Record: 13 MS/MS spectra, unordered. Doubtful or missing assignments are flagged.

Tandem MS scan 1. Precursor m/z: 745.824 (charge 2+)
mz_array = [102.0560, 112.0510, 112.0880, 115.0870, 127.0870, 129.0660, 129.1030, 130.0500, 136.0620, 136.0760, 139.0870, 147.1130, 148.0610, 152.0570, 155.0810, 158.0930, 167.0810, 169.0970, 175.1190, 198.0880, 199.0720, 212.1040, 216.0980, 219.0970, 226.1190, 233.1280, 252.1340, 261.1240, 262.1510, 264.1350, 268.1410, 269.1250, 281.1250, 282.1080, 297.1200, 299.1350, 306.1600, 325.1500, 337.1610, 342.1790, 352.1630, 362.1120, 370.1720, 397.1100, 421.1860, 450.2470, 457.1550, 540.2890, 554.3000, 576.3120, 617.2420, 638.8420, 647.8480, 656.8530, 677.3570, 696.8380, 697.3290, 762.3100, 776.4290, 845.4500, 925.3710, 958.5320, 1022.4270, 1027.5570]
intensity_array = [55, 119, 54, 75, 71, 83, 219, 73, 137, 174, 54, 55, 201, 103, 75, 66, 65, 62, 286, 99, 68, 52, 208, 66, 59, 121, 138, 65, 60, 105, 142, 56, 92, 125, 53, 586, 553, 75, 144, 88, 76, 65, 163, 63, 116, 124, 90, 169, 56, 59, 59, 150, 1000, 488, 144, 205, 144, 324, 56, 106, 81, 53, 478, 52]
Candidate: (pyro)-QRS(ph)LS(ph)VTSQVSR [99%]
Ions assigned:
112.0880,imm(R-NH3)
158.0930,y1-NH3+
175.1190,y1+
262.1510,y2+
268.1410,b2+
337.1610,b3-H3PO4+
450.2470,b4-H3PO4+
576.3120,y5+
617.2420,b5-H3PO4+
677.3570,y6+
696.8380,precursor-H3PO4++
776.4290,y7+
845.4500,y8-H3PO4+
958.5320,y9-H3PO4+

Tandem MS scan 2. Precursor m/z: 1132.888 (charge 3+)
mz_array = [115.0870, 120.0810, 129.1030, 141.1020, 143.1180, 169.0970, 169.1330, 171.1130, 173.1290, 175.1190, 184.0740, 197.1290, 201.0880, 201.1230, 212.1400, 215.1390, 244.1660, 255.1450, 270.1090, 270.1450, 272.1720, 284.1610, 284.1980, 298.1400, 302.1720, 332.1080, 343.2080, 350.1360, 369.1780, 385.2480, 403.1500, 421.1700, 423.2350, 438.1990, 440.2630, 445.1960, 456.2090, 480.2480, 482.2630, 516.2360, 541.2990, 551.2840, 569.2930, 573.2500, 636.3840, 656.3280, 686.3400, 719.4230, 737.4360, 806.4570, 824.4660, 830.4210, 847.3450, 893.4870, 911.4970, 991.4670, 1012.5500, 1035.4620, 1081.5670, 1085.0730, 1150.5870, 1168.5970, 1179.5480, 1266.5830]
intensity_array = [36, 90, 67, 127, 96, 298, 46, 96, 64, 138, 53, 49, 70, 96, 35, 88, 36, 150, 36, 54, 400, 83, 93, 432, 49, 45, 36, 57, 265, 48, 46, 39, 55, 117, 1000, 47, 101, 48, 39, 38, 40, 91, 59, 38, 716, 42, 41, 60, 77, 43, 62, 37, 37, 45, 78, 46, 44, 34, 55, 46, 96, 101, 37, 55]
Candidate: GIITDDAFDSITSLLPAEASLSS(ph)TSSTPVPAPR [80%] / GIITDDAFDSITSLLPAEASLSSTS(ph)STPVPAPR [10%]
Ions assigned (first sequence):
120.0810,imm(F)
141.1020,PA-CO internal
143.1180,a2+
169.0970,PA internal
169.1330,PV-CO internal
171.1130,b2+
173.1290,SI-CO internal
175.1190,y1+
197.1290,PV internal
201.0880,AE internal
201.1230,SI internal
215.1390,IT internal
255.1450,y2-NH3+
272.1720,y2+
284.1610,SIT-H2O internal
284.1980,b3+
298.1400,PAE internal
302.1720,SIT internal
332.1080,TDD internal
343.2080,y3+
350.1360,FDS internal
369.1780,PAEA internal
385.2480,b4+
403.1500,TDDA internal
421.1700,AFDS internal
423.2350,y4-NH3+
440.2630,y4+
445.1960,ITDD internal
456.2090,PAEAS internal
482.2630,b5-H2O+
569.2930,PAEASL internal
636.3840,y6+
686.3400,b7+
719.4230,y7-H2O+
737.4360,y7+
806.4570,y8-H2O+
824.4660,y8+
893.4870,y9-H2O+
911.4970,y9+
1012.5500,y10+
1035.4620,b10+
1081.5670,y11-H3PO4+
1168.5970,y12-H3PO4+
1179.5480,y11+
1266.5830,y12+

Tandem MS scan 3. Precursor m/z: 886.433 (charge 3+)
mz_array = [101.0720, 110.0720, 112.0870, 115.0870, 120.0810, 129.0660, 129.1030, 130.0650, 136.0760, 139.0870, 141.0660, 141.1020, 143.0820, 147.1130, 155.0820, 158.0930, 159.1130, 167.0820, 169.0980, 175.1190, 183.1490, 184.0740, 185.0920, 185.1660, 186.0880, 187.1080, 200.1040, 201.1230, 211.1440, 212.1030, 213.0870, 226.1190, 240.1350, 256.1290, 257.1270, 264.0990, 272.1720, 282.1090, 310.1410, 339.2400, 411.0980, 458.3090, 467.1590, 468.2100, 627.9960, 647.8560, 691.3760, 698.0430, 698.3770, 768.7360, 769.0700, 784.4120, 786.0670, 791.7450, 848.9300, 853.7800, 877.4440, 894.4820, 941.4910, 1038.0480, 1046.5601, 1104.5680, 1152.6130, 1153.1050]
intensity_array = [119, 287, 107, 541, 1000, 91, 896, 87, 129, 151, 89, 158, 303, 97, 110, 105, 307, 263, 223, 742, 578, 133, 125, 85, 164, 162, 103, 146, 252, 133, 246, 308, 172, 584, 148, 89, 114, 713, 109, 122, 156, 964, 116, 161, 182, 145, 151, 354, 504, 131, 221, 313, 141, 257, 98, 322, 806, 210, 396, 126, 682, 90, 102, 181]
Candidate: SVS(ph)PDPIKGEWSPFRPHSDGLLR [90%] / S(ph)VSPDPIKGEWSPFRPHSDGLLR [5%]
Ions assigned (first sequence):
110.0720,imm(H)
112.0870,imm(R-NH3)
120.0810,imm(F)
158.0930,y1-NH3+
159.1130,a2+
167.0820,SP-H2O internal
169.0980,b2-H2O+
175.1190,y1+
183.1490,PI-CO internal
185.0920,SP internal
187.1080,b2+
211.1440,PI internal
213.0870,PD internal
256.1290,b3-H3PO4+
310.1410,PDP internal
339.2400,PIK internal
458.3090,y4+
468.2100,b5-H3PO4+
647.8560,y11++
691.3760,y12++
768.7360,y20+++
769.0700,y20+++ 13C
784.4120,y13++
848.9300,y14++
853.7800,precursor-H3PO4+++
877.4440,y15++
894.4820,y8+
941.4910,y16++
1038.0480,y18-NH3++
1046.5601,y18++

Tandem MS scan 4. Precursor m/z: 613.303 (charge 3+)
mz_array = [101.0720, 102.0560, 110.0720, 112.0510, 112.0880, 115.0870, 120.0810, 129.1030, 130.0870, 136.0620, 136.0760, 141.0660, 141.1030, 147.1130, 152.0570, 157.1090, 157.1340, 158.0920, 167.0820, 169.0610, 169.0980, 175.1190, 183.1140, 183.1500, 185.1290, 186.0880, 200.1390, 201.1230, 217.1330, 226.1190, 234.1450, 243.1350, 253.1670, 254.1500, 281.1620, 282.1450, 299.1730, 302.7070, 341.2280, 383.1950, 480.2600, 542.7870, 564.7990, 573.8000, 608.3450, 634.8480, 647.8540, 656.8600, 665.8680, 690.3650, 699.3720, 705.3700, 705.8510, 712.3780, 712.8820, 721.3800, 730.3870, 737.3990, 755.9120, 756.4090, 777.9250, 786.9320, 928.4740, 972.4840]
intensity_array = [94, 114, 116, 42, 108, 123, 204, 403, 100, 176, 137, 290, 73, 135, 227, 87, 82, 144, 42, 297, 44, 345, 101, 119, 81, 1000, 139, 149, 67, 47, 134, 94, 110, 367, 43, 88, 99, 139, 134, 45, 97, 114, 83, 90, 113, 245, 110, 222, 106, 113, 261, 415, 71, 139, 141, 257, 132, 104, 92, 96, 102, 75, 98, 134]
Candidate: ANIEALRPTS(ph)PQSFAR [90%] / ANIEALRPT(ph)SPQSFAR [5%]
Ions assigned (first sequence):
101.0720,imm(Q)
102.0560,imm(E)
112.0880,imm(R-NH3)
120.0810,imm(F)
157.1090,y1-H2O+
158.0920,a2+
169.0610,b2-NH3+
175.1190,y1+
186.0880,b2+
281.1620,b3-H2O+
282.1450,b3-NH3+
299.1730,b3+
341.2280,ALR internal
480.2600,y4+
564.7990,y10-H3PO4++
656.8600,y12-H3PO4++
705.3700,y6+
705.8510,y12++
721.3800,y13-H3PO4++
777.9250,y14-H3PO4++

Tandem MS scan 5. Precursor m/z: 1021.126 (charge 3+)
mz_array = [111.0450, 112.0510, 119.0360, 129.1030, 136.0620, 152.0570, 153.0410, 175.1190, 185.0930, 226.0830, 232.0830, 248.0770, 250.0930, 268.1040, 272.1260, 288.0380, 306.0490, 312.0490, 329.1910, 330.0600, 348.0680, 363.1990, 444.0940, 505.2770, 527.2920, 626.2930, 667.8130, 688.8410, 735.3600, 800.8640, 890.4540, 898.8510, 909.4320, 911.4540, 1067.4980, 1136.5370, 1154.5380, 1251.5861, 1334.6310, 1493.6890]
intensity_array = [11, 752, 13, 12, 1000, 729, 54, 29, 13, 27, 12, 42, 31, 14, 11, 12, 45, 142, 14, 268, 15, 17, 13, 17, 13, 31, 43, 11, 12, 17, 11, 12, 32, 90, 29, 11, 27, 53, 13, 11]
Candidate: ATRPTPTADPSSTTSSAT(ph)PSGTSSTEAASTR [80%]
Ions assigned:
175.1190,y1+
329.1910,b3+
363.1990,y3+
505.2770,y5+
527.2920,b5+
626.2930,y13++
667.8130,y14-H3PO4++
735.3600,y7+
909.4320,y9+
911.4540,b9+
1067.4980,y11+
1136.5370,y12-H2O+
1154.5380,y12+
1251.5861,y13+
1334.6310,y14-H3PO4+

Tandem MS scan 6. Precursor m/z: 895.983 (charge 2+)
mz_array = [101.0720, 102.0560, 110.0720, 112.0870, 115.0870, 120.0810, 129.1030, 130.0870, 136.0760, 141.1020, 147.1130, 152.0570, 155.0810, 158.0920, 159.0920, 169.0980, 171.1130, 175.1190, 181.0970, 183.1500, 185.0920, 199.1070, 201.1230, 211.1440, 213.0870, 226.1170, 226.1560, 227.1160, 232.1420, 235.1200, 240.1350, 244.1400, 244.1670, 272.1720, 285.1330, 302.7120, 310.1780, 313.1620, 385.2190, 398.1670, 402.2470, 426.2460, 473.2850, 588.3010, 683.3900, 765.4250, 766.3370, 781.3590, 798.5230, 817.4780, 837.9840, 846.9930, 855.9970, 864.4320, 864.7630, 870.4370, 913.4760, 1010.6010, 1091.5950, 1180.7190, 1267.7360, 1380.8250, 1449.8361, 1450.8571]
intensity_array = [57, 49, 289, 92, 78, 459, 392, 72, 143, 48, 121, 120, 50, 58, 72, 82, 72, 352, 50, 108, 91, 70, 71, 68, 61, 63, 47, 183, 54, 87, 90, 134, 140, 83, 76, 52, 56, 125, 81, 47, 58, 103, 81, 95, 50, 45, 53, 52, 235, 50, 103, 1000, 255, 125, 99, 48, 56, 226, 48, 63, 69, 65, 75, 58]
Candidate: SRS(ph)LSGLPDILVAGIGR [99%]
Ions assigned:
112.0870,imm(R-NH3)
158.0920,y1-NH3+
171.1130,GL internal
175.1190,y1+
183.1500,LP-CO internal
185.0920,PD-CO internal
201.1230,LS internal
211.1440,LP internal
213.0870,PD internal
227.1160,b2-NH3+
232.1420,y2+
244.1400,b2+
313.1620,b3-H3PO4+
385.2190,y4-NH3+
402.2470,y4+
426.2460,b4-H3PO4+
473.2850,y5+
683.3900,b7-H3PO4+
781.3590,b7+
798.5230,y8+
846.9930,precursor-H3PO4++
1010.6010,y10+
1180.7190,y12+
1267.7360,y13+
1380.8250,y14+
1449.8361,y15-H3PO4+

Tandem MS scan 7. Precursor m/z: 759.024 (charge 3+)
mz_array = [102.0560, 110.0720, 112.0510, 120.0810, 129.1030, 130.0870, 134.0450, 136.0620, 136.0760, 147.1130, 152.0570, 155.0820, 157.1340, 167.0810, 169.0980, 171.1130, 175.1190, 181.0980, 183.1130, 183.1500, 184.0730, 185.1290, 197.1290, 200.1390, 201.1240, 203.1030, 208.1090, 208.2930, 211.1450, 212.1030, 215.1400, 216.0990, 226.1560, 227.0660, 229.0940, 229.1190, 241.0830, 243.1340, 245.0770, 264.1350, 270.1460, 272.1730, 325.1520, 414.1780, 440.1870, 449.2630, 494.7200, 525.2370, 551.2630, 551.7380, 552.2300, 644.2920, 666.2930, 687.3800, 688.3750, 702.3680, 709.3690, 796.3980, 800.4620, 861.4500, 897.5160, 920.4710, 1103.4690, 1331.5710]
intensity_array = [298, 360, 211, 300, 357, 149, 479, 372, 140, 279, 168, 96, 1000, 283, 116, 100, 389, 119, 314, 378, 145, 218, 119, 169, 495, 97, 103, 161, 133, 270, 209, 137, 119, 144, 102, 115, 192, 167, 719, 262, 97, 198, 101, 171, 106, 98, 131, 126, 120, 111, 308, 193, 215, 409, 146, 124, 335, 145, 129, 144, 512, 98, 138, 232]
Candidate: ELASQASSPPDNT(ph)PLGSSALPR [45%] / ELASQASS(ph)PPDNTPLGSSALPR [20%] / ELAS(ph)QASSPPDNTPLGSSALPR [20%] / ELASQAS(ph)SPPDNTPLGSSALPR [10%]
Ions assigned (first sequence):
102.0560,a1+
175.1190,y1+
215.1400,a2+
243.1340,b2+
272.1730,y2+
449.2630,y9++
687.3800,y7+
702.3680,y14-H3PO4++
800.4620,y8+
897.5160,y9+

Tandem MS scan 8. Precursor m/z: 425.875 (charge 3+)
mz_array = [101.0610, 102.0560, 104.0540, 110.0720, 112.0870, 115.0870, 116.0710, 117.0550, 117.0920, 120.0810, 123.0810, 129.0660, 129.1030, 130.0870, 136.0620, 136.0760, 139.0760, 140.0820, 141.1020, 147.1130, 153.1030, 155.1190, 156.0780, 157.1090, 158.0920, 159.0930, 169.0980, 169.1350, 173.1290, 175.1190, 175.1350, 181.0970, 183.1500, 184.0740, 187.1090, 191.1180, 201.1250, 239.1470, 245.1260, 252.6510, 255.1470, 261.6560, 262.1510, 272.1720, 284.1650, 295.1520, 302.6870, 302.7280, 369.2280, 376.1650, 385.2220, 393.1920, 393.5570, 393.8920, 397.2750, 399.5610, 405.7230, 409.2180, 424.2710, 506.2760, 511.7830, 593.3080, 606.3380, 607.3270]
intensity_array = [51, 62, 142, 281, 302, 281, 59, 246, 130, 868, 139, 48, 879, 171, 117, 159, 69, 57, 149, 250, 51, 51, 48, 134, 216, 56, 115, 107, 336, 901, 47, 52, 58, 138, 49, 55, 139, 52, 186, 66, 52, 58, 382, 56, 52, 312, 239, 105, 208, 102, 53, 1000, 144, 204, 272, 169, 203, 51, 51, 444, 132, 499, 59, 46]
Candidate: KKSS(ph)ATSLMSR [50%] / KKS(ph)SATSLMSR [40%] / KKSSAT(ph)SLMSR [5%]
Ions assigned (first sequence):
104.0540,imm(M)
112.0870,imm(R-NH3)
129.1030,b2++
157.1090,y1-H2O+
158.0920,y1-NH3+
175.1190,y1+
245.1260,y2-NH3+
262.1510,y2+
376.1650,y3-NH3+
393.1920,y3+
506.2760,y4+
593.3080,y5+

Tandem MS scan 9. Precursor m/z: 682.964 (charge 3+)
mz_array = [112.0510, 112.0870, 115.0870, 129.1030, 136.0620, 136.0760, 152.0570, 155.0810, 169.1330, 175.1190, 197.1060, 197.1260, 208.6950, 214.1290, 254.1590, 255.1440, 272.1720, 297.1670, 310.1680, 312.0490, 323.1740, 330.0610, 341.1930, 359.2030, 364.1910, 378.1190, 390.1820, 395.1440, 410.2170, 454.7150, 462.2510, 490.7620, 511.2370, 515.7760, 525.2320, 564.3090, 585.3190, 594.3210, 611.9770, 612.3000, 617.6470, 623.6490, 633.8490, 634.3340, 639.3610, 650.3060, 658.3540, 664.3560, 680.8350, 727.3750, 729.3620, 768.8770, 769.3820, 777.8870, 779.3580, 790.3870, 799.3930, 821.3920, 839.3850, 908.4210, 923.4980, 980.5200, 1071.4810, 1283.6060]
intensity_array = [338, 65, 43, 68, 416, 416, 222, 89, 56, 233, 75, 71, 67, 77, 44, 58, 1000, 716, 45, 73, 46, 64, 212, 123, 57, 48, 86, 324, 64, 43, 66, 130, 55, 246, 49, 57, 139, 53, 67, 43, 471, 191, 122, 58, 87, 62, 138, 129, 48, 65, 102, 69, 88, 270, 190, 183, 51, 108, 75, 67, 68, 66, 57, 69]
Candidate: GRT(ph)PPGASDSYVPSRS(ph)PR [50%] / GRT(ph)PPGASDSYVPS(ph)RSPR [45%]
Ions assigned (first sequence):
112.0870,imm(R-NH3)
136.0760,imm(Y)
155.0810,PG internal
175.1190,y1+
197.1060,b2-NH3+
214.1290,b2+
254.1590,y2-H2O+
255.1440,y2-NH3+
272.1720,y2+
297.1670,b3-H3PO4+
310.1680,b7-H3PO4++
323.1740,PPGA internal
341.1930,y3-H3PO4+
378.1190,b3-NH3+
390.1820,y6++
395.1440,b3+
454.7150,b10-H3PO4++
515.7760,y9-H3PO4++
525.2320,PPGASD internal
650.3060,precursor-H3PO4+++
680.8350,y13-H3PO4++
729.3620,y14-H3PO4++
777.8870,y15-H3PO4++
779.3580,y6+
821.3920,b9-H3PO4+
908.4210,b10-H3PO4+
1071.4810,b11-H3PO4+

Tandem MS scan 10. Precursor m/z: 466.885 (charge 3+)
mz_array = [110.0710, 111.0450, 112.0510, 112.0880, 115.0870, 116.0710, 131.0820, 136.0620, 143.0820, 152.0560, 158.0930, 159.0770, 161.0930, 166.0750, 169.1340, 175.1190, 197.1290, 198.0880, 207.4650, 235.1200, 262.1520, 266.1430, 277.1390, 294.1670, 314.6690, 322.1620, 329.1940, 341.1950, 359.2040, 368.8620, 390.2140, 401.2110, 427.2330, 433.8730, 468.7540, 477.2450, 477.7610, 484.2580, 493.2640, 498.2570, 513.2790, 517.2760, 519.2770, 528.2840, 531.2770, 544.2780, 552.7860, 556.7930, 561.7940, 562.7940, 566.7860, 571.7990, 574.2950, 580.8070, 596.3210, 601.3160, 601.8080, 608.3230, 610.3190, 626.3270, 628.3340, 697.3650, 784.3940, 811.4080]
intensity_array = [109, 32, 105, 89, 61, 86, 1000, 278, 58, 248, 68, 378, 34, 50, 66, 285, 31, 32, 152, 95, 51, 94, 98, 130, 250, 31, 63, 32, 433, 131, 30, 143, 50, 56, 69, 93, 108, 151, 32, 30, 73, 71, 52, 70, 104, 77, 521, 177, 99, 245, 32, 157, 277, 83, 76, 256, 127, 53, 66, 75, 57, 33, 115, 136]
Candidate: SASTTARPST(ph)PSR [70%] / SASTTARPS(ph)TPSR [30%]
Ions assigned (first sequence):
112.0880,imm(R-NH3)
131.0820,a2+
158.0930,y1-NH3+
159.0770,b2+
175.1190,y1+
262.1520,y2+
329.1940,TAR internal
341.1950,y3-H2O+
359.2040,y3+
427.2330,y8-H3PO4++
477.7610,y9-H3PO4++
528.2840,y10-H3PO4++
571.7990,y11-H3PO4++
626.3270,y6-H3PO4+

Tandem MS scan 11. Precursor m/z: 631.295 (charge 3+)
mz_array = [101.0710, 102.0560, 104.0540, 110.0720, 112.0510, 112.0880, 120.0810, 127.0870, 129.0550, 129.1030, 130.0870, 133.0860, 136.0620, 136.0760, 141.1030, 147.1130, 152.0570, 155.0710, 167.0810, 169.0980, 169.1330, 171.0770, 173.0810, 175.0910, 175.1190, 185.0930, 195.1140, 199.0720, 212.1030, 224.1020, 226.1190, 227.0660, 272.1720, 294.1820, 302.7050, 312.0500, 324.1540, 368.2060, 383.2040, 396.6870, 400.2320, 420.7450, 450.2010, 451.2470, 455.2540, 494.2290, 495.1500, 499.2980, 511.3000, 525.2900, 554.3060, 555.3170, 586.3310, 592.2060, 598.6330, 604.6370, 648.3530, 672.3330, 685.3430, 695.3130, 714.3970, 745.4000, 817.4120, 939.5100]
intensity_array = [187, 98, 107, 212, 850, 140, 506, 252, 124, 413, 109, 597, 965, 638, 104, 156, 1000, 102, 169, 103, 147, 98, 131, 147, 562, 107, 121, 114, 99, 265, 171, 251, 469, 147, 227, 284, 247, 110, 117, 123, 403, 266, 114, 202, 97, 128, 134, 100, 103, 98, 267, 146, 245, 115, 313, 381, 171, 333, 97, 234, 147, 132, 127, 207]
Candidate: SRSPVY(ph)GTSYQSVPAGR [25%] / SRSPVYGTSY(ph)QSVPAGR [20%] / SRS(ph)PVYGTSYQSVPAGR [20%] / S(ph)RSPVYGTSYQSVPAGR [10%]
Ions assigned (first sequence):
101.0710,imm(Q)
112.0880,imm(R-NH3)
136.0760,imm(Y)
175.1190,y1+
383.2040,y4-NH3+
400.2320,y4+
499.2980,y5+
586.3310,y6+
598.6330,precursor-H3PO4+++
714.3970,y7+

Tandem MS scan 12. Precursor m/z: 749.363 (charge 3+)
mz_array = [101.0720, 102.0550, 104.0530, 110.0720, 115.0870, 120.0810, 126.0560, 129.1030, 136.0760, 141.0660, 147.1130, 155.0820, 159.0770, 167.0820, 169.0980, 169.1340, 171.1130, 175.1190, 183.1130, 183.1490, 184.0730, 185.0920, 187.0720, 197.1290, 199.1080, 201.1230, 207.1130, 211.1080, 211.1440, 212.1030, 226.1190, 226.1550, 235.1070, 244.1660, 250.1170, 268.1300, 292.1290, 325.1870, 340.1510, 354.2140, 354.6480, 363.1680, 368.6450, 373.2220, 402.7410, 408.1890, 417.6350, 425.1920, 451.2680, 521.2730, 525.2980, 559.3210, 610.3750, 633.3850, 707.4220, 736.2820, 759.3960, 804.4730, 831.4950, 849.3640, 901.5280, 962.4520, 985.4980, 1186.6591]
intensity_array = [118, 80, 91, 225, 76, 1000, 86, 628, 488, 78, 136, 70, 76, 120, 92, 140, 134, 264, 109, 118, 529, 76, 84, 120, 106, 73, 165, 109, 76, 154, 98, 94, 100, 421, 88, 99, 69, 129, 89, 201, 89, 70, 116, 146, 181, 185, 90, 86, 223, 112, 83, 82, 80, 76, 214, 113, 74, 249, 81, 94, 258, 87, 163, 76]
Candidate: S(ph)SHMSSHILPSTPPPPQLPR [65%] / SS(ph)HMSSHILPSTPPPPQLPR [10%] / SSHMS(ph)SHILPSTPPPPQLPR [10%]
Ions assigned (first sequence):
101.0720,imm(Q)
104.0530,imm(M)
110.0720,imm(H)
175.1190,y1+
354.2140,y6++
368.6450,b7-H3PO4++
402.7410,y7++
417.6350,b7++
425.1920,b8-H3PO4++
451.2680,y8++
610.3750,y5+
707.4220,y6+
736.2820,b7-H3PO4+
804.4730,y7+
849.3640,b8-H3PO4+
901.5280,y8+
962.4520,b9-H3PO4+
1186.6591,y11+

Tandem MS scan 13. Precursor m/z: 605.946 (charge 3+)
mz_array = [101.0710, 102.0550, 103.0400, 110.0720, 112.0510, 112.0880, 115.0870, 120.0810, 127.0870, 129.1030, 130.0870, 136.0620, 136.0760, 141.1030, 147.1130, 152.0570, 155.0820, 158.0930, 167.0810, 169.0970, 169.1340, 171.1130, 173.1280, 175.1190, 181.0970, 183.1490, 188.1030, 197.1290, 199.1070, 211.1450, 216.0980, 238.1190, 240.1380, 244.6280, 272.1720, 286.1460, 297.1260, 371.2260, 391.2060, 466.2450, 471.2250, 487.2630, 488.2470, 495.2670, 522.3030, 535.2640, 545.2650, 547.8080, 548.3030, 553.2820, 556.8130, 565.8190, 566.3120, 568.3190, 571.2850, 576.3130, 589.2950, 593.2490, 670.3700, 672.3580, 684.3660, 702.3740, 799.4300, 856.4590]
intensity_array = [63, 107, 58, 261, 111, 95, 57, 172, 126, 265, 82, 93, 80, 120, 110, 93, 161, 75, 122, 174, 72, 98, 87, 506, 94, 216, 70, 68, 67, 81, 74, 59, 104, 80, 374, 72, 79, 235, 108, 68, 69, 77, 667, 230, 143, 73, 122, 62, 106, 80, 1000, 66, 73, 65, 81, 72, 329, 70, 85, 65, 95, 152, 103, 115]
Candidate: NTLHS(ph)PTEGPLTPSER [75%] / NTLHSPT(ph)EGPLTPSER [25%]
Ions assigned (first sequence):
102.0550,imm(E)
110.0720,imm(H)
112.0880,imm(R-NH3)
158.0930,y1-NH3+
175.1190,y1+
188.1030,a2+
216.0980,b2+
244.6280,y4++
286.1460,y2-H2O+
466.2450,b4+
471.2250,y4-NH3+
488.2470,y4+
535.2640,b5-H3PO4+
571.2850,y5-H2O+
589.2950,y5+
684.3660,y6-H2O+
702.3740,y6+
799.4300,y7+
856.4590,y8+

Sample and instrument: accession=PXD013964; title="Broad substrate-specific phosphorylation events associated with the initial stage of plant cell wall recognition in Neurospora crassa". The sample was taken from Neurospora crassa. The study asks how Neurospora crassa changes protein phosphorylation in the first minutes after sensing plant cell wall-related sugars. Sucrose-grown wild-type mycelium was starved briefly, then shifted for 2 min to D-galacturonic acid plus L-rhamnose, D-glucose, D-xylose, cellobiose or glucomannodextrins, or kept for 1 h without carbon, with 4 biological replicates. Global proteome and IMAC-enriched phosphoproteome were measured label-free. Peptides were generated by digestion with trypsin. For these measurements the instrument was Q Exactive.